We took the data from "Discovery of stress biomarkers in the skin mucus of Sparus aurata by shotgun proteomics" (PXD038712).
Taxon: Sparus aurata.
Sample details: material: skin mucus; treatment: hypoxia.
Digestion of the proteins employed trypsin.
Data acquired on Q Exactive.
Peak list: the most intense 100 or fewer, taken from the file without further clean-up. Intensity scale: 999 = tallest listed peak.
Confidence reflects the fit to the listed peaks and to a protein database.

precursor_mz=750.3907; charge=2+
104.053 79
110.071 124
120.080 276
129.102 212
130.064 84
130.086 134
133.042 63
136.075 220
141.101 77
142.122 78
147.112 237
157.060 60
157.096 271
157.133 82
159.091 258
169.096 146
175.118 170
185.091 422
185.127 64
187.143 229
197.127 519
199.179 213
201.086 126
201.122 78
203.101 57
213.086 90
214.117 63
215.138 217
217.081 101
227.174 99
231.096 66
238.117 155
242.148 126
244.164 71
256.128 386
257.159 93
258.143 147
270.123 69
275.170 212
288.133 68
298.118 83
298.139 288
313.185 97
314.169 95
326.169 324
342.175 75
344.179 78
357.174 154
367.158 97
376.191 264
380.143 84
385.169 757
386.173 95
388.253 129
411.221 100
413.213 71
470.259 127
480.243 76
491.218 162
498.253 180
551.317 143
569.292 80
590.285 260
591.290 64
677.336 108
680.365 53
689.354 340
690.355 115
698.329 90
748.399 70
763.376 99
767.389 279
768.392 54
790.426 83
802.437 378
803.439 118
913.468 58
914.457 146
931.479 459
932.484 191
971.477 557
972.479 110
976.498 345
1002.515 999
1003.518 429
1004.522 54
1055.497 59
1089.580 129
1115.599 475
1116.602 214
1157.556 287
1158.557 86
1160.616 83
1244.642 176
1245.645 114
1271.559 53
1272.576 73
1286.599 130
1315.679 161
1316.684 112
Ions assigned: 1002.515 (y9), 385.169 (b4), 1115.599 (y10), 931.479 (y8), 1003.518 (y9 isotope), 185.091 (b2), 256.128 (b3), 802.437 (y7), 689.354 (y6), 298.139 (int PAE), 157.096 (a2), 376.191 (y3), 590.285 (y5), 1116.602 (y10 isotope), 932.484 (y8 isotope), 498.253 (b5), 1244.642 (y11), 175.118 (y1), 491.218 (y4), 1315.679 (y12), 238.117 (b3-H2O), 357.174 (a4), 169.096 (int PA), 914.457 (y8-NH3), 470.259 (a5), 201.086 (int AE), 803.439 (y7 isotope), 690.355 (y6 isotope), 1245.645 (y11 isotope), 1316.684 (y12 isotope), 411.221 (int PAEI), 367.158 (b4-H2O), 386.173 (b4 isotope), 314.169 (int AEI), 698.329 (b7), 157.133 (int IA-CO), 569.292 (b6), 141.101 (int PA-CO), 480.243 (b5-H2O), 185.127 (int IA), 591.290 (y5 isotope), 913.468 (y8-H2O), 1004.522 (y9 2nd isotope)
Assignment: SPAEIAELVVDNSR
P(correct): 99%
Competing matches: n/a
Mods: none; Elemental formula: C63H106N18O24; Calculated mass: 1498.7627 Da; Error: +2.7 ppm; Bonds covered: 11 of 13; Observed mass: 1498.767 Da; Residues the ladder does not order: S1-P2, N12-S13